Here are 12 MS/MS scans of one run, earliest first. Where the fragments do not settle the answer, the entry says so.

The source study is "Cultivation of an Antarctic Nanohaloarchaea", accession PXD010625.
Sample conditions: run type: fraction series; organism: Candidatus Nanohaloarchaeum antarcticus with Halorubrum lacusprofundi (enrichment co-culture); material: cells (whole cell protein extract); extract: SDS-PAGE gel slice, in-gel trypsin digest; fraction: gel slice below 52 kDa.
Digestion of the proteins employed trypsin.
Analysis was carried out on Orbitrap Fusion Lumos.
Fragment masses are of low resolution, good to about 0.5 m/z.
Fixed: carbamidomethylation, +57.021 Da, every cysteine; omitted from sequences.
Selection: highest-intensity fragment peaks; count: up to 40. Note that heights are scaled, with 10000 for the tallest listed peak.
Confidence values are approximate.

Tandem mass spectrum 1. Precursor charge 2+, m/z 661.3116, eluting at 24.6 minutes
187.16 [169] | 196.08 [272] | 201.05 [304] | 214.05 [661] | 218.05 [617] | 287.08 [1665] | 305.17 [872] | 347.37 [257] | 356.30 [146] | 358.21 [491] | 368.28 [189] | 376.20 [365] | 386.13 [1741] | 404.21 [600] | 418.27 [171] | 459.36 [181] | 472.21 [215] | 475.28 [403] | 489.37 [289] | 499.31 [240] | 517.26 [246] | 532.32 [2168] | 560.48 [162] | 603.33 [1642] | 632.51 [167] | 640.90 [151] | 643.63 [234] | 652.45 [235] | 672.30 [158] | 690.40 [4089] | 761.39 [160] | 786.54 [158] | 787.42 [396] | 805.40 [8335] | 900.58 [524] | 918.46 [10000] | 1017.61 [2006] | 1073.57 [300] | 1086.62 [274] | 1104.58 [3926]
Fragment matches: 347.37 (y3+), 418.27 (y4+), 475.28 (y5+), 532.32 (y6+), 603.33 (y7+), 690.40 (y8+), 805.40 (y9+), 918.46 (y10+), 1017.61 (y11+), 1104.58 (y12+), 218.05 (b2+), 305.17 (b3+), 404.21 (b4+), 517.26 (b5+), 787.42 (y9-H2O+), 900.58 (y10-H2O+), 1086.62 (y12-H2O+), 201.05 (b2-NH3+), 287.08 (b3-H2O+), 386.13 (b4-H2O+), 499.31 (b5-H2O+), 376.20 (a4+), 489.37 (a5+), 652.45 (precursor-H2O++)
Possible sequences: {"GCSVIN(+0.98)SAGGATAR": "99%"}
Theoretical neutral mass: 1320.6092 Da
Backbone bonds with an ion: 10 of 13

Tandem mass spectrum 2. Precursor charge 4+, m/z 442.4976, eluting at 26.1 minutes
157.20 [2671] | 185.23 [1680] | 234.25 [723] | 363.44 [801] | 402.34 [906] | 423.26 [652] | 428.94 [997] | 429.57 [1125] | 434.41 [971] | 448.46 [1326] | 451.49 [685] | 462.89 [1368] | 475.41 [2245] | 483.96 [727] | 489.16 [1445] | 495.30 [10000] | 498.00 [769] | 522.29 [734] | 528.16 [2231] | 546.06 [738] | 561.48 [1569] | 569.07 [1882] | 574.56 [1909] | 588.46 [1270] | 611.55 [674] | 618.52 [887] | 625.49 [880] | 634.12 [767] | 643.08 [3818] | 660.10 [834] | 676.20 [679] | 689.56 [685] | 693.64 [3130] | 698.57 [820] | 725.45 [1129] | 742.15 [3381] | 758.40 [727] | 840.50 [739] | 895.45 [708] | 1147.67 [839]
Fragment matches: 234.25 (y2+), 475.41 (y5+), 588.46 (y6+), 725.45 (y7+), 363.44 (y7++), 840.50 (y8+), 546.06 (y10++), 1147.67 (y11+), 574.56 (y11++), 643.08 (y12++), 428.94 (y12+++), 693.64 (y13++), 462.89 (y13+++), 742.15 (y14++), 495.30 (y14+++), 528.16 (y15+++), 185.23 (b2+), 634.12 (y12-H2O++), 157.20 (a2+)
Possible sequences: {"AIVPTHGHLDHIGAISK at M+1": "99%"}
Theoretical neutral mass: 1764.9635 Da
Backbone bonds with an ion: 11 of 16

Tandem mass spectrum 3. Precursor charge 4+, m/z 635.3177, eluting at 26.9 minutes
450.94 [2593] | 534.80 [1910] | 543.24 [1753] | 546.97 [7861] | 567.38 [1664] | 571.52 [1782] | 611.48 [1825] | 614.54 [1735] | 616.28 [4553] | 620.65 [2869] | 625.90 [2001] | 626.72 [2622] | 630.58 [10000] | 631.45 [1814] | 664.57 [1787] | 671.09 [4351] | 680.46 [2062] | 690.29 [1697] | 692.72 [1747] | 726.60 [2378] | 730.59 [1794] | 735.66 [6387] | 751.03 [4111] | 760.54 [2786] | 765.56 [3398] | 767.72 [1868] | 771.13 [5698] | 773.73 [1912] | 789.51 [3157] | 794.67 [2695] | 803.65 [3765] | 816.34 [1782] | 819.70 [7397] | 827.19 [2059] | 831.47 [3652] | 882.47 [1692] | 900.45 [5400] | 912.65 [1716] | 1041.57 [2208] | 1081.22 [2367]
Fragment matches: 789.51 (y8+), 1041.57 (y10+), 620.65 (y12++), 671.09 (y13++), 771.13 (y15++), 819.70 (y16++), 546.97 (y16+++), 912.65 (y18++), 900.45 (b8+), 450.94 (b8++), 534.80 (b10++), 664.57 (b19+++), 1081.22 (b21++), 611.48 (y12-H2O++), 882.47 (b8-H2O+), 735.66 (y14++ or y21+++), 630.58 (precursor-H2O++++)
Possible sequences: {"GYIKHN(+0.98)GEPAETVVDHGQGVAVMK at M+1": "80%"}

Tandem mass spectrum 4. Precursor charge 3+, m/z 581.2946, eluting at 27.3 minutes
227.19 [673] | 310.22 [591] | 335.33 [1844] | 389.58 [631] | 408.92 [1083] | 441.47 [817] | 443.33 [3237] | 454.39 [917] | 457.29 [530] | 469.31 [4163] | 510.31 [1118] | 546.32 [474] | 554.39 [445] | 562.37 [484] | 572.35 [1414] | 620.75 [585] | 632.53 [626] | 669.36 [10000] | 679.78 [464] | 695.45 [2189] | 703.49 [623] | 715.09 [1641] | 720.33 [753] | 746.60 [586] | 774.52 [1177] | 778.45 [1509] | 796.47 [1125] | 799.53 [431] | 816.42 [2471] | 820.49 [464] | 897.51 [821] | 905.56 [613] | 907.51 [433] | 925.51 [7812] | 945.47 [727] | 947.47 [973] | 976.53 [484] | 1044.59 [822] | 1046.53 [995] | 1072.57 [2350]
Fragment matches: 443.33 (y4+), 572.35 (y5+), 669.36 (y6+), 335.33 (y6++), 816.42 (y7+), 408.92 (y7++), 945.47 (y8+), 1046.53 (y9+), 469.31 (b5+), 695.45 (b7+), 796.47 (b8+), 925.51 (b9+), 1072.57 (b10+), 554.39 (y5-H2O+), 778.45 (b8-H2O+), 907.51 (b9-H2O+), 454.39 (b9-H2O++), 897.51 (a9+), 1044.59 (a10+)
Possible sequences: {"RAAAVPETEFPEPGNR at M+1": "90%"}
Theoretical neutral mass: 1739.8591 Da
Backbone bonds with an ion: 7 of 15

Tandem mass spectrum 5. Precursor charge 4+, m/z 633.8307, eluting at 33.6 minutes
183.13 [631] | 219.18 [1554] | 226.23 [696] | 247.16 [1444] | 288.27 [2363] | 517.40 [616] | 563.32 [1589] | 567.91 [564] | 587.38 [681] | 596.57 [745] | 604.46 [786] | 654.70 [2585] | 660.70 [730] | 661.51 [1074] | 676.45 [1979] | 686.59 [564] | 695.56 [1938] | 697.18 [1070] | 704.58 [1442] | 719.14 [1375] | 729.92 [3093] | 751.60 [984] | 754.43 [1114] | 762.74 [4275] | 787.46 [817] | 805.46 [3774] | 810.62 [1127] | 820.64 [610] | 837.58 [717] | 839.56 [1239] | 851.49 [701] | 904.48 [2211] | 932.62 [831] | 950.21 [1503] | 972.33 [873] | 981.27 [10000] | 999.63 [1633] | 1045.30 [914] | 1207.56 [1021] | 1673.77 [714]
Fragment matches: 288.27 (y2+), 754.43 (y6+), 719.14 (y12++), 839.56 (y15++), 932.62 (y17++), 981.27 (y18++), 654.70 (y18+++), 1045.30 (y19++), 247.16 (b2+), 837.58 (b8-NH3+), 219.18 (a2+), 762.74 (y13++ or y21+++), 972.33 (y18-H2O++ or y18-NH3++)
Possible sequences: {"FVVPKPGEGPSPEAQEKGFFDLR at M+1": "99%"}
Theoretical neutral mass: 2530.2856 Da
Backbone bonds with an ion: 8 of 22

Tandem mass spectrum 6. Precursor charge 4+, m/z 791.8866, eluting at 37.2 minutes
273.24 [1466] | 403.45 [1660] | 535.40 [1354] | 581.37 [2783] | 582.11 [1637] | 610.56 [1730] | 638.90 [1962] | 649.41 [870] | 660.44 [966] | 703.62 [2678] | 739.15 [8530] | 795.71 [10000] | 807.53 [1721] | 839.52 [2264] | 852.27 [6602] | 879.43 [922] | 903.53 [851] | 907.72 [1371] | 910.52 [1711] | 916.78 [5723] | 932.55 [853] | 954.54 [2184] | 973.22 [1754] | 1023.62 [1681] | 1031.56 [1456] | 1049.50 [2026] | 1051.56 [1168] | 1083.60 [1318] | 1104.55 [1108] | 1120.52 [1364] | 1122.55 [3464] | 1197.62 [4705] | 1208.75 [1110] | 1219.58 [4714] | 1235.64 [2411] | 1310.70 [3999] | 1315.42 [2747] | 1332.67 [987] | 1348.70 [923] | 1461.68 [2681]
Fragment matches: 649.41 (y6+), 403.45 (y7++), 581.37 (y10++), 638.90 (y11++), 703.62 (y12++), 739.15 (y13++), 795.71 (y14++), 852.27 (y15++), 916.78 (y16++), 973.22 (y17++), 1315.42 (y24++), 535.40 (b6+), 932.55 (b10+), 1104.55 (b12+), 1219.58 (b13+), 610.56 (b13++), 1332.67 (b14+), 1461.68 (b15+), 1122.55 (b22++), 903.53 (y8-NH3+), 1031.56 (y9-NH3+), 1049.50 (b21-H2O++)
Possible sequences: {"VAGIGHPDNAGDDLEILAEDIQDRTSNATR at M+1": "98%"}
Theoretical neutral mass: 3162.5178 Da
Backbone bonds with an ion: 14 of 29

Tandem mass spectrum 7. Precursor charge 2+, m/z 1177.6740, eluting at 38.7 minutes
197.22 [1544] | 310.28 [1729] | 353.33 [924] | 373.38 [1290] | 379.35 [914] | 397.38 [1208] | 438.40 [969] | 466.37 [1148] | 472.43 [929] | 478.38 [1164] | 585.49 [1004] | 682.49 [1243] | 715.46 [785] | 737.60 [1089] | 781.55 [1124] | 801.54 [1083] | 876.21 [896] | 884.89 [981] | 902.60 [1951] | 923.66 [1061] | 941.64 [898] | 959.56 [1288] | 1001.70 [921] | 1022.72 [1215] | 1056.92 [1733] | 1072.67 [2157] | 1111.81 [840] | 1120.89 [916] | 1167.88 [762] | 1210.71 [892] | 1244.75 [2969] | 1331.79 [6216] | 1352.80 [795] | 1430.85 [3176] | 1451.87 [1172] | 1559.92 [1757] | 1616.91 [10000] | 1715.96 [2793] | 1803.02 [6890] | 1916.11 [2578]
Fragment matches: 373.38 (y3+), 472.43 (y4+), 585.49 (y5+), 801.54 (y7+), 902.60 (y8+), 1001.70 (y9+), 1072.67 (y10+), 1244.75 (y12+), 1331.79 (y13+), 1430.85 (y14+), 715.46 (y14++), 1559.92 (y15+), 1616.91 (y16+), 1715.96 (y17+), 1803.02 (y18+), 1916.11 (y19+), 1056.92 (y21++), 1120.89 (y22++), 438.40 (b4+), 737.60 (b7+), 923.66 (b9+), 1022.72 (b10+), 1352.80 (b14+), 1451.87 (b15+), 941.64 (b19++), 1111.81 (y22-H2O++)
Possible sequences: {"LKPVISVGEVSGDAVTSELVLLK at M+1": "90%"}
Theoretical neutral mass: 2352.3516 Da
Backbone bonds with an ion: 17 of 22

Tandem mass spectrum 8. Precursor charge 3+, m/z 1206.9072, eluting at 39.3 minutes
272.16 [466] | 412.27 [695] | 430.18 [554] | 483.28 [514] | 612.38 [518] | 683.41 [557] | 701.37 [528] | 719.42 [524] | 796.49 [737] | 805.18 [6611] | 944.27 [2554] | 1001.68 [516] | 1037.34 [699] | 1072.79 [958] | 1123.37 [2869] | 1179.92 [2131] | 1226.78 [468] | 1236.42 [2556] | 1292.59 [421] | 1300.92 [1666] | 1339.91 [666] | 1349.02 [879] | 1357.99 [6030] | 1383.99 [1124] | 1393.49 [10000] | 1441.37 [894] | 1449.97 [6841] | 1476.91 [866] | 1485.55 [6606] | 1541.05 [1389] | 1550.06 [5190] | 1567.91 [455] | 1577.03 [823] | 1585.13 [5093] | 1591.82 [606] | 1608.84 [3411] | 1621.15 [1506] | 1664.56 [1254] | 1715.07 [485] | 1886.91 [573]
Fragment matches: 1226.78 (y10+), 1608.84 (y13+), 805.18 (y13++), 1886.91 (y15+), 944.27 (y15++), 1001.68 (y16++), 1037.34 (y17++), 1072.79 (y18++), 1123.37 (y19++), 1179.92 (y20++), 1236.42 (y21++), 1300.92 (y22++), 1357.99 (y23++), 1393.49 (y24++), 1449.97 (y25++), 1485.55 (y26++), 1550.06 (y27++), 1621.15 (y29++), 1664.56 (y30++), 719.42 (b8+), 1591.82 (y13-NH3+), 1349.02 (y23-H2O++), 1441.37 (y25-H2O++), 1476.91 (y26-H2O++), 1577.03 (y28-H2O++), 272.16 (b3-H2O+), 430.18 (b5-H2O+), 701.37 (b8-H2O+)
Possible sequences: {"STTSAAEALAN(+0.98)ELITAADYDPERSYSISQKEER at M+1": "60%", "STTSAAEALANELITAADYDPERSYSISQ(+0.98)KEER at M+1": "30%"}

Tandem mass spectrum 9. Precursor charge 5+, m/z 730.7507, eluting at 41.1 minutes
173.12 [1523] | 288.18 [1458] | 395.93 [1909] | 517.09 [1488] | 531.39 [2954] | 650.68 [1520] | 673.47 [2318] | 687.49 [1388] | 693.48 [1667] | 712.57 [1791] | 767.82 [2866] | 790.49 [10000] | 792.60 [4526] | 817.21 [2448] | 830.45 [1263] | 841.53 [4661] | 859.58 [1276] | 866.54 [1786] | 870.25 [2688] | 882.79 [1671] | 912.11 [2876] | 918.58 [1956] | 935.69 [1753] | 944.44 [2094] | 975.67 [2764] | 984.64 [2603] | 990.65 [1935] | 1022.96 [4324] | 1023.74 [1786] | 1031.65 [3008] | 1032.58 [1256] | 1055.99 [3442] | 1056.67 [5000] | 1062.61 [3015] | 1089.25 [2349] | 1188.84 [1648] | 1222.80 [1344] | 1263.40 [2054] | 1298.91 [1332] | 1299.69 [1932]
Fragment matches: 693.48 (y6+), 790.49 (y7+), 395.93 (y7++), 918.58 (y8+), 975.67 (y17++), 650.68 (y17+++), 1031.65 (y18++), 1263.40 (y22++), 1298.91 (y23++), 912.11 (y24+++), 935.69 (y25+++), 984.64 (y26+++), 1055.99 (y28+++), 173.12 (b2+), 288.18 (b3+), 841.53 (b16-H2O++), 1299.69 (b24-H2O++), 767.82 (y13++ or b21+++), 1022.96 (y27+++ or y18-H2O++), 1089.25 (y29+++ or y19++)
Possible sequences: {"TADPVVDFAHAFAEDLGKETWEADDKPGFVTNR at M+1": "99%"}
Theoretical neutral mass: 3647.7169 Da
Backbone bonds with an ion: 13 of 32

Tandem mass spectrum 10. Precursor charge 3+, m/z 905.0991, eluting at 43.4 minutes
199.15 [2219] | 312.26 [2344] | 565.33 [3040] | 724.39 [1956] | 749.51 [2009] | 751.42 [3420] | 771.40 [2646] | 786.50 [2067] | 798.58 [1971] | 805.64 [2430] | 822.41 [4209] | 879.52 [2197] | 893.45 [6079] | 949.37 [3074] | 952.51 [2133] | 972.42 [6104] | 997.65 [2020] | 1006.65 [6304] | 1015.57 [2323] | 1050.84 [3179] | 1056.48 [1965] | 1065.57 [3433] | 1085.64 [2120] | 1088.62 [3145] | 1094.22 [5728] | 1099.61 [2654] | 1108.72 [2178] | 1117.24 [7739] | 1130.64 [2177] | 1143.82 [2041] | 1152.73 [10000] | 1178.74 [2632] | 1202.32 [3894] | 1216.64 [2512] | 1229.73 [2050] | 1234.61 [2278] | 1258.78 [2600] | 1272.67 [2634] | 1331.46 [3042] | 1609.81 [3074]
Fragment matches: 1088.62 (y11+), 879.52 (b8+), 1065.57 (b10+), 1178.74 (b11+), 1272.67 (y13-H2O+), 199.15 (a2+)
Possible sequences: {"LIDPEPDVDALFPTTPLDDAVDGSEA at M+1": "35%"}

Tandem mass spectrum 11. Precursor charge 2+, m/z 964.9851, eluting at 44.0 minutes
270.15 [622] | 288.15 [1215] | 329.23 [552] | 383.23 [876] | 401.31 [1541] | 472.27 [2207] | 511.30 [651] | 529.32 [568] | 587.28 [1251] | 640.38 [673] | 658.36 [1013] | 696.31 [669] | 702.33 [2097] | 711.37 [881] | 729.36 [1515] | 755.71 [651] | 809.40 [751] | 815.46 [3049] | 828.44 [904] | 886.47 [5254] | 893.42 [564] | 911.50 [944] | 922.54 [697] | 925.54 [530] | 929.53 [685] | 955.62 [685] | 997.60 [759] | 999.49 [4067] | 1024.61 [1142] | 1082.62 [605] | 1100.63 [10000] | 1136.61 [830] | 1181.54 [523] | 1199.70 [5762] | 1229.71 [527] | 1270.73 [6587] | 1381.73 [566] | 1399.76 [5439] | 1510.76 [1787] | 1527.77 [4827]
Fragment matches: 472.27 (y4+), 587.28 (y5+), 702.33 (y6+), 815.46 (y7+), 886.47 (y8+), 999.49 (y9+), 1100.63 (y10+), 1199.70 (y11+), 1270.73 (y12+), 1399.76 (y13+), 1527.77 (y14+), 288.15 (b3+), 529.32 (b5+), 658.36 (b6+), 729.36 (b7+), 828.44 (b8+), 929.53 (b9+), 1082.62 (y10-H2O+), 1181.54 (y11-H2O+), 1381.73 (y13-H2O+), 270.15 (b3-H2O+), 511.30 (b5-H2O+), 640.38 (b6-H2O+), 711.37 (b7-H2O+), 911.50 (b9-H2O+), 1024.61 (b10-H2O+), 383.23 (b4-H2O+ or y3-H2O+), 401.31 (y3+ or b4+), 1510.76 (b15-NH3+ or y14-NH3+), 955.62 (precursor-H2O++)
Possible sequences: {"ADTIQEAVTLALDDAPER at M+1": "99%"}
Theoretical neutral mass: 1926.9535 Da
Backbone bonds with an ion: 12 of 17

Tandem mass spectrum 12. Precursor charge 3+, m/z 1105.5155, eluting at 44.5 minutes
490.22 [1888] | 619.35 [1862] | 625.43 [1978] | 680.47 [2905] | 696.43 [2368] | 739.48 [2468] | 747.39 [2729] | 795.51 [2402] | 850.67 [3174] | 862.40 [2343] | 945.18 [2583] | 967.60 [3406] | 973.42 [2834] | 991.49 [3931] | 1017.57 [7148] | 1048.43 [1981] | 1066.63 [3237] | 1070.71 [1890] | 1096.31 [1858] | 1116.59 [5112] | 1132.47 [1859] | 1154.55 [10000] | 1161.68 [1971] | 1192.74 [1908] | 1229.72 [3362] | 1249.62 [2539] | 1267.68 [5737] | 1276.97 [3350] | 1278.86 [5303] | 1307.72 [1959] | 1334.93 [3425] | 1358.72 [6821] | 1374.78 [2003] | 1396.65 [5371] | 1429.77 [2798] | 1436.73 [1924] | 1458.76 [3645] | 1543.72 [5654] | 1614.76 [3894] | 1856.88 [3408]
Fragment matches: 490.22 (y3+), 747.39 (y6+), 862.40 (y7+), 991.49 (y8+), 1154.55 (y9+), 1267.68 (y10+), 1396.65 (y11+), 1543.72 (y12+), 1614.76 (y13+), 1856.88 (y16+), 619.35 (b5+), 1017.57 (b9+), 1116.59 (b10+), 1229.72 (b11+), 1358.72 (b12+), 850.67 (b16++), 973.42 (y8-H2O+), 1249.62 (y10-H2O+), 1374.78 (y25-H2O++), 1429.77 (a13+)
Possible sequences: {"VREYAPDADVLEVGNAAFEIYEDAADEWR at M+1": "99%"}
Theoretical neutral mass: 3312.5211 Da
Backbone bonds with an ion: 15 of 28